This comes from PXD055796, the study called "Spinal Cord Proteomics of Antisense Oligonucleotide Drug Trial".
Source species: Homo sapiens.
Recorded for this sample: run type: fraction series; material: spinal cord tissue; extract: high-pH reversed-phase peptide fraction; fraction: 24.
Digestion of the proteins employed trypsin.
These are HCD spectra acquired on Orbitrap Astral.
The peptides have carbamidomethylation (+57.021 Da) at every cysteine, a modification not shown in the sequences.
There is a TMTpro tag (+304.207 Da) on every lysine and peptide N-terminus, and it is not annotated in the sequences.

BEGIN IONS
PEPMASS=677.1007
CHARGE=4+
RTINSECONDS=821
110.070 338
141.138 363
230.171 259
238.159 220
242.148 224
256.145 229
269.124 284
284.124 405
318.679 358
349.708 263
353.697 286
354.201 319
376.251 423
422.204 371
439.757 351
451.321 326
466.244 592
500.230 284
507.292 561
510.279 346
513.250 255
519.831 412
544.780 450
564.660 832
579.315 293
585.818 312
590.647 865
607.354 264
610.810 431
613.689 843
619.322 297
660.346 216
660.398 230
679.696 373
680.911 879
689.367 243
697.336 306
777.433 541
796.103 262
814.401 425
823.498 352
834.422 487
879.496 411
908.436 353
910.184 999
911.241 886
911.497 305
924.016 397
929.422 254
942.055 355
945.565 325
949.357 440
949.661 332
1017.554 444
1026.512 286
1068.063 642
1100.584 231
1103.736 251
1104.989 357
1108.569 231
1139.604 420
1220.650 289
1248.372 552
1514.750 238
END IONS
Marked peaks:
mz,ion
466.24,y4
579.32,y5 +L
1017.55,y9
1514.75,y13
908.44,y16^2 +DSV
376.25,b1 +A
507.29,b2 +M
777.43,b5 +QAA
1100.58,y10-18
619.32,y11-18^2
689.37,b4-17
607.35,a3
110.07,imm H
Peptide: AMQAALDSVVCHTPLNNLGFSR [probable]
Formula: C110[13C]7H190N32[15N]2O35S2; Mass error: -0.5 ppm; Species: Homo sapiens; Measured neutral mass: 2704.374 Da; Order taken from the database: Q3-A5, D7-V9, V10-T13, P14-N17, G19-R22